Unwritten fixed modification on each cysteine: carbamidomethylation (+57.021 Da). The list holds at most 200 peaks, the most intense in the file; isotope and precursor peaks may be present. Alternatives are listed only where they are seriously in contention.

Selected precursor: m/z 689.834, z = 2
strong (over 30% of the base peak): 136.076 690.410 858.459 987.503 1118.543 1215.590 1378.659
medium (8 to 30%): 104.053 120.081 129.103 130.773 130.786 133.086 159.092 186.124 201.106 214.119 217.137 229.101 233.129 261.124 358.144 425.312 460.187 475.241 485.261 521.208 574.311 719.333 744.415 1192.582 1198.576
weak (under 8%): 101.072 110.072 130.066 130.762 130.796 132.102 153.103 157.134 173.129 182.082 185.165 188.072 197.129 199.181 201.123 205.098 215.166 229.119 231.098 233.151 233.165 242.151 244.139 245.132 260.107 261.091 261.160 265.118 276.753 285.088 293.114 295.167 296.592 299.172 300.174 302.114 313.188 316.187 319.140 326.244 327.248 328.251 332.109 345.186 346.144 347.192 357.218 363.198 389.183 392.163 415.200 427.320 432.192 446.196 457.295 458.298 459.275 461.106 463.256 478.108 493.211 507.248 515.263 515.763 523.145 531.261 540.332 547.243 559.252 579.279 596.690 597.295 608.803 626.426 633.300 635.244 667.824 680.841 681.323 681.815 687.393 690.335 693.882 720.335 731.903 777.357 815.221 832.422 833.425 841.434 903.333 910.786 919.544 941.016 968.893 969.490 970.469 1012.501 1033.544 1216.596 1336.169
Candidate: YPMENGIVRNW (0.99)
PTMs: none | Elemental formula: C62H91N17O17S | Theoretical neutral mass: 1377.6500 Da | Explained intensity: 56% | Backbone bonds with an ion: 10 of 10 | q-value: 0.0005
Peak labels: immonium M (104.053) | immonium Y (136.076) | immonium W (159.092) | int PM-CO (201.106) | y1+ (205.098) | int PM (229.101) | a2+ (233.129) | int ME (261.091) | b2+ (261.124) | y2-NH3+ (302.114) | y2+ (319.140) | int PME (358.144) | b3+ (392.163) | y3+ (475.241) | a4+ (493.211) | b4+ (521.208) | y4+ (574.311) | b10-NH3++ (579.279) | b5+ (635.244) | p-NH3++ (681.323) | y5+ (687.393) | y6+ (744.415) | y7-NH3+ (841.434) | y7+ (858.459) | y8-H2O+ (969.490) | y8-NH3+ (970.469) | y8+ (987.503) | y9+ (1118.543) | y10-NH3+ (1198.576) | y10+ (1215.590) | y10+ isotope (1216.596) | p+ (1378.659)

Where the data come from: In terms of species, the sample is from Homo sapiens. These peptides were analyzed without prior protease digestion. The instrument used was Q Exactive HF.